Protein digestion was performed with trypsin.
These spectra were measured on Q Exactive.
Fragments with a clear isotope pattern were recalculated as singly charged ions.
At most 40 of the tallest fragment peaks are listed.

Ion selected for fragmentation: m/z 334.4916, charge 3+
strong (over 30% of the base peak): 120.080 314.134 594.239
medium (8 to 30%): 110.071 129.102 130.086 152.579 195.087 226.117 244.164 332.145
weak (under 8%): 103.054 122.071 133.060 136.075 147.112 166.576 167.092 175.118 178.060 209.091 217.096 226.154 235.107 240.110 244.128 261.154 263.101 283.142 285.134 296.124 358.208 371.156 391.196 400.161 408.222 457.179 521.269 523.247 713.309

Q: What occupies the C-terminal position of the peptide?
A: Lysine, i.e. K.

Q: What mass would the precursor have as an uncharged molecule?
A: From (m/z − 1.00728) × 3 we get 1000.453 Da.

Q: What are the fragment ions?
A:
| m/z | ion |
|---|---|
| 147.11 | y1 |
| 261.15 | y2 |
| 408.22 | y3 |
| 523.25 | y4 |
| 195.09 | b2 |
| 332.15 | b3 |
| 166.58 | b3^2 |
| 240.11 | b4^2 |
| 594.24 | b5 |
| 371.16 | b6^2 |
| 129.10 | y1-H2O |
| 130.09 | y1-NH3 |
| 244.13 | y2-NH3 |
| 391.20 | y3-NH3 |
| 314.13 | b3-H2O |
| 167.09 | a2 |
| 235.11 | internal-FD-CO |
| 263.10 | internal-FD |
| 285.13 | internal-HF |
| 400.16 | internal-HFD |
| 457.18 | internal-GHFD |
| 110.07 | H immonium |
| 120.08 | F immonium |

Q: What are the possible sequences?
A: HGHFDFNK
Probability correct: 0.99

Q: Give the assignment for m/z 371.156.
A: The identity of the m/z 371.156 peak is b6^2: the first 6 residues (HGHFDF), charge 2+.

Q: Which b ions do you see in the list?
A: b2, b3, b4, b5 and b6.

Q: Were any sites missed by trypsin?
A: Missed cleavages: none.

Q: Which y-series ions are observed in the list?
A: y1, y2, y3 and y4.